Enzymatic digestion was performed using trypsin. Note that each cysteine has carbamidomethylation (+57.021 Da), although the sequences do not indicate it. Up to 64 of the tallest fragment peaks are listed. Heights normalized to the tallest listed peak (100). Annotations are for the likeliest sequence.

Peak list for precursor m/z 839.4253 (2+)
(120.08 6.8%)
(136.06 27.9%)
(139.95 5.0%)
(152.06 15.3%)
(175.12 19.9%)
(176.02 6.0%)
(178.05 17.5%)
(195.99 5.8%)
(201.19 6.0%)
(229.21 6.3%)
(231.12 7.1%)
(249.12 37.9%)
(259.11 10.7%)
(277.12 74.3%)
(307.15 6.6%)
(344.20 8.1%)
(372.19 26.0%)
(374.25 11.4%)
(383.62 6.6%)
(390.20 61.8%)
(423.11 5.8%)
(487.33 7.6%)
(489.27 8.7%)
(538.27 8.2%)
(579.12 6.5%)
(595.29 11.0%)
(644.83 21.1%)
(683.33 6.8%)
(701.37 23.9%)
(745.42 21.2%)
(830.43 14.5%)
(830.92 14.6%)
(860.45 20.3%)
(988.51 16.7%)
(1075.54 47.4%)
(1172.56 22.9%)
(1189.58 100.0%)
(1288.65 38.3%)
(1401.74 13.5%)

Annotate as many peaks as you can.
* 120.08 = immonium F
* 175.12 = y1
* 249.12 = a2
* 259.11 = b2-18
* 277.12 = b2
* 372.19 = b3-18
* 374.25 = y3
* 390.20 = b3
* 487.33 = y4
* 489.27 = b4
* 538.27 = y9^2
* 595.29 = y10^2
* 644.83 = y11^2
* 701.37 = y12^2
* 745.42 = y6
* 830.43 = precursor-18^2
* 830.92 = precursor-17^2
* 860.45 = y7
* 988.51 = y8
* 1075.54 = y9
* 1172.56 = y10-17
* 1189.58 = y10
* 1288.65 = y11
* 1401.74 = y12

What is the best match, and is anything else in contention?
EFLVNSQDEEIAKR (prob. 0.99)

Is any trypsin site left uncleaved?
The enzyme failed to cut after K13, giving a count of 1.

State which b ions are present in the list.
b2, b3 and b4.